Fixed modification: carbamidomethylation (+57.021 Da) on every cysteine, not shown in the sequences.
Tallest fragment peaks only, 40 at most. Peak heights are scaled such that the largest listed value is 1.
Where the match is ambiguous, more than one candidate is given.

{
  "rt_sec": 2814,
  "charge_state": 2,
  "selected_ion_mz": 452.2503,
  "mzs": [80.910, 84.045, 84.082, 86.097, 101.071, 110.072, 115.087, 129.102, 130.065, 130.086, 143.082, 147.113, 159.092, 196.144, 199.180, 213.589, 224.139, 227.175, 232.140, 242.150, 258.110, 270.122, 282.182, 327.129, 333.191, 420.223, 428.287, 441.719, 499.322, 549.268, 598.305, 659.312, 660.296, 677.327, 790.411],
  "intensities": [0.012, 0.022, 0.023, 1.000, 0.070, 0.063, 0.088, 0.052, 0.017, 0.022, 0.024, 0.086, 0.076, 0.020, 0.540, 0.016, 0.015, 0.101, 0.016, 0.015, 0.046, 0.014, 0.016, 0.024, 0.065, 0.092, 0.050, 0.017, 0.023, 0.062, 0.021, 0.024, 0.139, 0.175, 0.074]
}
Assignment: LLQESWK
Match confidence: 0.99
Chemical formula: C42H66N10O12
Theoretical neutral mass: 902.4862 Da
Mass error: -0.1 ppm
Explained intensity: 86%
Bonds covered: 6 of 6
Precursor neutral mass: 902.486 Da
Matched peaks: 147.11 y1 +K, 333.19 y2 +W, 420.22 y3 +S, 549.27 y4 +E, 677.33 y5 +Q, 790.41 y6 +L, 227.18 b2 +LL, 129.10 y1-H2O, 130.09 y1-NH3, 659.31 y5-H2O, 660.30 y5-NH3, 199.18 a2, 242.15 LQ internal, 258.11 QE internal, 84.05 Imm-E-H2O, 84.08 Imm-K-NH3, 86.10 Imm-L/I, 101.07 Imm-Q, 159.09 Imm-W

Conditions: The analysed material came from Microbacterium sp. The sample: strain: Viu2A. Digested with trypsin. Spectra from Q Exactive HF.